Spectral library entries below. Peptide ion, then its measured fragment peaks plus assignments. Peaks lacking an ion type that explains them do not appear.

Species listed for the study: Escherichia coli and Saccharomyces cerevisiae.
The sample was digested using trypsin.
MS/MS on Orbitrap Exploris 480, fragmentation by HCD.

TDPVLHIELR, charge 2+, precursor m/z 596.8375
169.133	57	int(PV-CO)
175.119	17	y1
189.087	18	a2
197.128	42	int(PV)
217.082	12	b2
251.150	8	int(LH)
288.203	27	y2
310.213	13	int(PVL)
314.134	20	b3
334.199	18	y5++
385.207	7	a4
390.740	32	y6++
413.205	9	b4
417.247	14	y3
440.274	8	y7++
447.270	7	int(PVLH)
488.800	100	y8++
526.285	5	b5
530.331	30	y4
546.313	6	y9++
587.831	4	precursor-H2O++
650.366	4	y5-NH3
667.389	74	y5
780.472	88	y6
879.547	19	y7
976.596	39	y8
Confidence: 0.99

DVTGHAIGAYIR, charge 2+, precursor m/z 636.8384
136.076	44	immonium Y
175.120	29	y1
187.108	54	a2
215.103	16	b2
242.149	10	int(AIG)
296.136	12	int(TGH)
450.758	43	y8++
479.267	18	y9++
482.236	20	a5
510.231	25	b5
522.300	10	y4
529.791	24	y10++
579.323	61	y5
581.263	17	b6
627.827	12	precursor-H2O++
692.410	67	y6
763.447	100	y7
900.503	14	y8
957.519	28	y9
1058.573	22	y10
Confidence: 0.99